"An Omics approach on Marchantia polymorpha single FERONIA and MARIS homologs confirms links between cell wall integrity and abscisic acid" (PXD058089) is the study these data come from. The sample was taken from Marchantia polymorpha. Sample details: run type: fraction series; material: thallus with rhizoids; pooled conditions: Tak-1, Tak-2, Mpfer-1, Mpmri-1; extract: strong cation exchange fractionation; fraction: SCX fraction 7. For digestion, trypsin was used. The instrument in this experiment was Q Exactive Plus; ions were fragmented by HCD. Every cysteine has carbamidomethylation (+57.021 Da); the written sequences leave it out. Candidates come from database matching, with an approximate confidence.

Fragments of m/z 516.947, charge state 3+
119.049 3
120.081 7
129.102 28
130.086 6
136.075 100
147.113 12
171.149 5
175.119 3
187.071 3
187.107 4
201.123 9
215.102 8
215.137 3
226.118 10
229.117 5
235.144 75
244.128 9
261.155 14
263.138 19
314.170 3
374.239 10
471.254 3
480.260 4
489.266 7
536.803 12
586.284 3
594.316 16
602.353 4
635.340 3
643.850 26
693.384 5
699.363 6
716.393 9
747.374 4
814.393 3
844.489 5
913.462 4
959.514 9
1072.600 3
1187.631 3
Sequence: YVVDIDKNIDINK, probability 0.99
Mods: none | Calculated monoisotopic mass: 1547.8195 Da | Backbone bonds with an ion: 12 of 12 | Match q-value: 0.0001 | Stretches of unproven order: none
Peak identities:
119.049 3 unknown
120.081 7 unknown
129.102 28 y1-H2O
130.086 6 y1-NH3
136.075 100 Imm-Y
147.113 12 y1
171.149 5 unknown
175.119 3 unknown
187.071 3 unknown
187.107 4 int(VD-CO)
201.123 9 int(DI-CO)
215.102 8 int(VD)
215.137 3 unknown
226.118 10 unknown
229.117 5 int(DI)
235.144 75 a2
244.128 9 y2-NH3
261.155 14 y2
263.138 19 b2
314.170 3 int(VVD)
374.239 10 y3
471.254 3 y4-H2O
480.260 4 y8^2+
489.266 7 y4
536.803 12 y9^2+
586.284 3 unknown
594.316 16 y10^2+
602.353 4 y5
635.340 3 y11-NH3^2+
643.850 26 y11^2+
693.384 5 y12^2+
699.363 6 y6-NH3
716.393 9 y6
747.374 4 unknown
814.393 3 unknown
844.489 5 y7
913.462 4 unknown
959.514 9 y8
1072.600 3 y9
1187.631 3 y10